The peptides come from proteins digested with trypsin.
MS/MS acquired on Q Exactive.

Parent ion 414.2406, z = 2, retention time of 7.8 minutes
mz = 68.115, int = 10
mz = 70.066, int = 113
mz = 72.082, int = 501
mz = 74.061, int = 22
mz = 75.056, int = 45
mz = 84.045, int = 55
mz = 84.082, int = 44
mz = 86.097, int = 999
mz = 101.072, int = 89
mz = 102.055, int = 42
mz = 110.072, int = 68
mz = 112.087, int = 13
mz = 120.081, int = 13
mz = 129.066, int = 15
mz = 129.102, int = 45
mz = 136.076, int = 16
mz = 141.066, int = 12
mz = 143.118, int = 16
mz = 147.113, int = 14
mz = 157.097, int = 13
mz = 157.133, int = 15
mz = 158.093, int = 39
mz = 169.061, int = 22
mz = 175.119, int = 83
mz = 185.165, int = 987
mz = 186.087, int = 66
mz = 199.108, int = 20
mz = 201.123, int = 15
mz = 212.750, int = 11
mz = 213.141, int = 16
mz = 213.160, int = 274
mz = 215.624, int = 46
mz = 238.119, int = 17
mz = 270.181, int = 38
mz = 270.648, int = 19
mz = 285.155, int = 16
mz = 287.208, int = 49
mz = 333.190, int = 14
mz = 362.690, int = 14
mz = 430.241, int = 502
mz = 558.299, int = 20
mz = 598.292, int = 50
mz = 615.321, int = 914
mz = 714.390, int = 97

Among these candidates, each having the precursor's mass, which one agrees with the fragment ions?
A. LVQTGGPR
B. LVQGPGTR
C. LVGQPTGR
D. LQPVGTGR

LVGQPTGR, listed as C. The matched b and y ions number 4 for A, 7 for B, 9 for C and 3 for D.

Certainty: 0.99
Ion assignments: 70.066 [Imm-P]; 72.082 [Imm-V]; 74.061 [Imm-T]; 84.045 [Imm-Q-NH3]; 86.097 [Imm-L/I]; 101.072 [Imm-Q]; 112.087 [Imm-R-NH3]; 129.102 [int(VG-CO)]; 157.097 [int(VG)]; 158.093 [y1-NH3]; 175.119 [y1]; 185.165 [a2]; 186.087 [int(GQ)]; 199.108 [int(PT)]; 213.160 [b2]; 215.624 [y4 2+]; 270.181 [b3]; 270.648 [y5-H2O 2+]; 285.155 [int(VGQ)]; 333.190 [y3]; 430.241 [y4]; 558.299 [y5]; 598.292 [y6-NH3]; 615.321 [y6]; 714.390 [y7]